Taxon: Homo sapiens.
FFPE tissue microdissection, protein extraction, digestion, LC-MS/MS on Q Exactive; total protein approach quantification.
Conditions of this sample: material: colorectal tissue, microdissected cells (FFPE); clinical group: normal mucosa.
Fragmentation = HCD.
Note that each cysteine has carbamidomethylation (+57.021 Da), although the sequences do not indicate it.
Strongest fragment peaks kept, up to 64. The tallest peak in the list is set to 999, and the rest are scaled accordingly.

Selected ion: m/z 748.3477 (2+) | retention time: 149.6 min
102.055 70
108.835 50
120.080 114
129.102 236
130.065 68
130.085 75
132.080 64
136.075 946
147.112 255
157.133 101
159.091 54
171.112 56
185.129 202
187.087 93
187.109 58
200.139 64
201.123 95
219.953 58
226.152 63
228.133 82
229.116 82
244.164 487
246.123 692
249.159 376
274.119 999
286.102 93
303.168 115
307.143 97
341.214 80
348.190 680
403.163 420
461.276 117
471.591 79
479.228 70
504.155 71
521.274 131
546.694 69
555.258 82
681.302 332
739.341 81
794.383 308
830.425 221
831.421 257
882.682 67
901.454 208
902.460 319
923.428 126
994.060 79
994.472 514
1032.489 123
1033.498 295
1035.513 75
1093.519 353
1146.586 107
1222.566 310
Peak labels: 147.112 is y1, 307.143 is y2, 521.274 is y4, 681.302 is y5, 794.383 is y6, 923.428 is y7, 994.472 is y8, 1093.519 is y9, 1222.566 is y10, 274.119 is b2, 403.163 is b3, 129.102 is y1-H2O, 130.085 is y1-NH3, 555.258 is b5-H2O, 246.123 is a2, 739.341 is precursor-H2O²⁺, 171.112 is int(VA), 201.123 is int(EV-CO), 229.116 is int(EV), 102.055 is immonium E, 159.091 is immonium W
Peptide candidates: {"SWEVAEICTLCK": 0.99}
Modified residues: only the fixed ones | Bond coverage: 9 of 11 | From protein: Aflatoxin B1 aldehyde reductase member 2 (AKR7A2, O43488) | Location: 175-186 | Precursor neutral mass: 1494.681 Da | Residues whose order the peaks leave open: S1-W2, T9-L10
Probably co-isolated: ALYIMAGTVDDVPK, charge 2, m/z 746.89; its peaks: 185.129 is b2, 244.164 is y2, 348.190 is b3, 461.276 is b4, 830.425 is y8, 901.454 is y9, 1035.513 is b10